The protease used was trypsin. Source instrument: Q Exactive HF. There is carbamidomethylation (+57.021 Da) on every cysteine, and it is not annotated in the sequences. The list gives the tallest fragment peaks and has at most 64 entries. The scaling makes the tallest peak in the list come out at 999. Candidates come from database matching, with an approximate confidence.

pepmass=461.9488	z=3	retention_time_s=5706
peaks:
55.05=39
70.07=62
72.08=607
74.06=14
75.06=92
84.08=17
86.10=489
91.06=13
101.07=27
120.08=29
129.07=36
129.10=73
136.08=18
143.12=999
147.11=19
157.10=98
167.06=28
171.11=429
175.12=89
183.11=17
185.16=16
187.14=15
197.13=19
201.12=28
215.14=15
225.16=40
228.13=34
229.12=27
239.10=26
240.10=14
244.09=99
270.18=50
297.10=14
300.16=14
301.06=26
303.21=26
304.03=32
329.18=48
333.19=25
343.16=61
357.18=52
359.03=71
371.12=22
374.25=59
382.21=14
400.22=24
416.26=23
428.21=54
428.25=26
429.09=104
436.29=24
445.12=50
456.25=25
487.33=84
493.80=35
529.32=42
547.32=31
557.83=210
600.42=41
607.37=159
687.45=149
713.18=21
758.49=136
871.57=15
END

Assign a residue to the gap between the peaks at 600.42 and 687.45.
The difference is 87.03, which corresponds to serine (S), residue mass 87.03.

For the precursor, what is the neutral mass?
1382.825 Da, calculated as (m/z − 1.00728) × 3.

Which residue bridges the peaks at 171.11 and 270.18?
A difference of 99.07 is observed; it matches valine (V), residue mass 99.07.

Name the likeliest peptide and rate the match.
GIVGADLASILAKR - 99%

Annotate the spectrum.
y1: 175.12
y2: 303.21
y3: 374.25
y4: 487.33
y5: 600.42
y6: 687.45
y7: 758.49
y8: 871.57
y8^2: 436.29
y9^2: 493.80
y10^2: 529.32
y11^2: 557.83
y12^2: 607.37
b2: 171.11
b3: 270.18
a2: 143.12
GA-CO internal: 101.07
GA internal: 129.07
VG-CO internal: 129.10
VG internal: 157.10
SI-H2O internal: 183.11
SI internal: 201.12
VGA internal: 228.13
DL internal: 229.12
GAD internal: 244.09
ADL internal: 300.16
VGAD internal: 343.16
GADL internal: 357.18
imm V: 72.08
imm K-NH3: 84.08
imm L/I: 86.10

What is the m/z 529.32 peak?
At m/z 529.32 the ion is y10^2, which denotes the last 10 residues (ADLASILAKR), charge 2+.